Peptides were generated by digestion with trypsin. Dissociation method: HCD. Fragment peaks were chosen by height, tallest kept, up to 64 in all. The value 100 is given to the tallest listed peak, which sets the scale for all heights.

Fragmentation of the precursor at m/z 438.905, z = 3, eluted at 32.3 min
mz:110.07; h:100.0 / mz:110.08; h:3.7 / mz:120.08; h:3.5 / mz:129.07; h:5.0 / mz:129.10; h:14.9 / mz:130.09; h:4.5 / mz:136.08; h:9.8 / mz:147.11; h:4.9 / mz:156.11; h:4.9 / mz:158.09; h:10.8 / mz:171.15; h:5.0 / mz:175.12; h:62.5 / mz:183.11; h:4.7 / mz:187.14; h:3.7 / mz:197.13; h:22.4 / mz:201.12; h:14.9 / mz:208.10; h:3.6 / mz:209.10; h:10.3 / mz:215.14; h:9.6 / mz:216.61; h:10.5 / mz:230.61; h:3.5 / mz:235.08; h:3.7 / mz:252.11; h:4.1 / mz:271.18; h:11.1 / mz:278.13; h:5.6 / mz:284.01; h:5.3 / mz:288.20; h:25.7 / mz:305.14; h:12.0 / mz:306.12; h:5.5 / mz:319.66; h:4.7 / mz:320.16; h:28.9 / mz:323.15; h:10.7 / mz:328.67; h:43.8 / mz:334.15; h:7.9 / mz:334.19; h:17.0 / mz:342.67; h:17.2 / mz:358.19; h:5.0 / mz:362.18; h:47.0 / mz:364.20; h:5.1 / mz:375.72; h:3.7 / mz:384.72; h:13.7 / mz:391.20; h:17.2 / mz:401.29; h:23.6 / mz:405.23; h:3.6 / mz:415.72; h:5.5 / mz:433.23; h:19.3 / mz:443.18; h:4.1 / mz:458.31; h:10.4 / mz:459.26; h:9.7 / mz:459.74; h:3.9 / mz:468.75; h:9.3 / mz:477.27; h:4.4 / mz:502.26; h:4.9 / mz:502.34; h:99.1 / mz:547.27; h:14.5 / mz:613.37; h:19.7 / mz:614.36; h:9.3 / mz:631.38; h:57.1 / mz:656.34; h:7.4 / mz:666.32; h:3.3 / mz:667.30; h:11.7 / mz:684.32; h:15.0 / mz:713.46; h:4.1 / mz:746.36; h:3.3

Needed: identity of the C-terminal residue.
R, arginine.

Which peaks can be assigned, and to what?
110.07 imm H; 158.09 y1-NH3; 175.12 y1; 187.14 internal TL-CO; 197.13 a2; 208.10 b2-NH3; 209.10 internal HA; 215.14 internal TL; 252.11 internal NH; 271.18 y2-NH3; 288.20 y2; 323.15 internal HAN; 334.15 b6-NH3++; 334.19 a3; 342.67 b6++; 362.18 b3; 364.20 y9+++; 375.72 y6-H2O++; 384.72 y6++; 401.29 y3; 468.75 y8-NH3++; 477.27 y8++; 502.34 y4; 547.27 b5; 613.37 y5-H2O; 631.38 y5; 667.30 b6-NH3; 684.32 b6

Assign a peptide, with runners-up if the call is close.
[-17.0265]-QIHANHETLLR
Conf.: 0.99